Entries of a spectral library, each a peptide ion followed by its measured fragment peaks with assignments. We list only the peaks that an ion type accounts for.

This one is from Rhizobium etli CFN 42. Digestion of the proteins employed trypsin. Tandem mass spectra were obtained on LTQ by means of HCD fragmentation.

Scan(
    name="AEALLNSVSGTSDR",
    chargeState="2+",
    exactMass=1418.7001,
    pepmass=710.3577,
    peaks=[(272.125,999,"b3"),(201.087,617,"b2"),(922.424,610,"y9"),(808.381,428,"y8"),(622.280,420,"y6"),(1035.508,389,"y10"),(385.209,341,"b4"),(175.119,304,"y1"),(721.349,242,"y7"),(357.214,190,"a4"),(173.093,152,"a2"),(905.400,133,"y9-NH3"),(535.248,109,"y5"),(1018.483,106,"y10-NH3"),(1148.592,82,"y11"),(1219.635,70,"y12"),(298.214,49,"ALL internal")]
)
Estimated probability: 0.99